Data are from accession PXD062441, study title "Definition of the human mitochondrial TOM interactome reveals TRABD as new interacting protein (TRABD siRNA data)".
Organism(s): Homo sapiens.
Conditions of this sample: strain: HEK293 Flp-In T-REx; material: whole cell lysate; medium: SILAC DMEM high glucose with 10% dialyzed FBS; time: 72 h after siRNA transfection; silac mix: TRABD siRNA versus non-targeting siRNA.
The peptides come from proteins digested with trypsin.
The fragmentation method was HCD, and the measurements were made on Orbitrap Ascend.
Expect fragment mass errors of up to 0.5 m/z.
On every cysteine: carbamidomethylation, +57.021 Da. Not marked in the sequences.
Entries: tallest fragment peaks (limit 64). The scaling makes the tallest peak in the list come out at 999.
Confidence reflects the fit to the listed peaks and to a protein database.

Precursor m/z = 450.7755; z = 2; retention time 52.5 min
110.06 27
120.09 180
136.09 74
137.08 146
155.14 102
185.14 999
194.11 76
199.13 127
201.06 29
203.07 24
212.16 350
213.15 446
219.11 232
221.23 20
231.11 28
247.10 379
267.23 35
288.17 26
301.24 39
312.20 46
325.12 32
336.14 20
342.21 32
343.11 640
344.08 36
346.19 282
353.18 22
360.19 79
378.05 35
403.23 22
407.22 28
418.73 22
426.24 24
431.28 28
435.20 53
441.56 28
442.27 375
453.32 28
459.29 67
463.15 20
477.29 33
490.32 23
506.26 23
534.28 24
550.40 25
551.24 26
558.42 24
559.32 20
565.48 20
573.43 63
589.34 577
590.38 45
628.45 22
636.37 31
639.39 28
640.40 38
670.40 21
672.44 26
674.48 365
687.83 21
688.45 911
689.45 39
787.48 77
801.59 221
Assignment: VLVFVMGK[+8.0142]
Certainty: 99%
Other candidates: n/a
PTMs: a heavy SILAC label on K8; Chemical formula: C37[13C]6H73N7[15N]2O9S; Calculated mass: 899.5394 Da; Precursor error: -3.3 ppm; Backbone bonds with an ion: 7 of 7; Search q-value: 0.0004; Protein: Profilin-2 (PFN2, P35080); Location: 109-116; Species: Homo sapiens
Fragment assignments: 120.09 is Imm-F, 137.08 is y(1)-H2O, 155.14 is y(1), 185.14 is a(2), 194.11 is y(2)-H2O, 212.16 is y(2), 213.15 is b(2), 312.20 is b(3), 343.11 is y(3), 431.28 is a(4), 442.27 is y(4), 459.29 is b(4), 558.42 is b(5), 589.34 is y(5), 590.38 is y(5) isotope, 670.40 is y(6)-H2O, 688.45 is y(6), 689.45 is b(6), 801.59 is y(7)